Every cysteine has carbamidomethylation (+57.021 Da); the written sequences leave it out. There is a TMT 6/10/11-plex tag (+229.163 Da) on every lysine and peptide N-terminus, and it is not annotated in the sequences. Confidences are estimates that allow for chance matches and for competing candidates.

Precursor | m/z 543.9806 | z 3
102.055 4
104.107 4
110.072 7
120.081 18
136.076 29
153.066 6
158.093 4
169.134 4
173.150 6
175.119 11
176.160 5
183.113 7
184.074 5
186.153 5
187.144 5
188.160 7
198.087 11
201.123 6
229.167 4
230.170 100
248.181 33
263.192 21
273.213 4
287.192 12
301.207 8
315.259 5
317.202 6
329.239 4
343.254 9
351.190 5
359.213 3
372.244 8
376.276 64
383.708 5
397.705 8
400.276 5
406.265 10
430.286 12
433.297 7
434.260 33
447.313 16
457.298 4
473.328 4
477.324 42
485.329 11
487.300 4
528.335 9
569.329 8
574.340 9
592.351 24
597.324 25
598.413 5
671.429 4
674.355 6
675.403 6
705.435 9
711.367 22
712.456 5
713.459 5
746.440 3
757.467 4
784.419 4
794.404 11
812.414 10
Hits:
#1 GFYNTLLDTK: firm
Modified residues: only the fixed ones
Formula: C70[13C]8H122N14[15N]2O21
Monoisotopic mass: 1628.9180 Da
Precursor error: +1.2 ppm
Explained intensity: 57%
Protein: Ribulose bisphosphate carboxylase large chain (rbcL, Q4G3F4)
Organism: Emiliania huxleyi
Measured neutral mass: 1628.920 Da
Fragment assignments: 120.081 -> immonium F, 136.076 -> immonium Y, 230.170 -> cleaved tag, 287.192 -> b1, 376.276 -> y1, 406.265 -> a2, 434.260 -> b2, 477.324 -> y2, 569.329 -> a3, 574.340 -> y3-H2O, 592.351 -> y3, 597.324 -> b3, 705.435 -> y4, 711.367 -> b4, 784.419 -> a5, 794.404 -> b5-H2O, 812.414 -> b5

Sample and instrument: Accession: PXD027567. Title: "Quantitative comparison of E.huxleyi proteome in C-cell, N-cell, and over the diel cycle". The sample originates from Emiliania huxleyi. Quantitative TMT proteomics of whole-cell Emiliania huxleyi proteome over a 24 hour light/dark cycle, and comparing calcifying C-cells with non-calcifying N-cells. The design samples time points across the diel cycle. Protease for the digest: trypsin. Mass spectrometer Q Exactive HF, fragmentation HCD.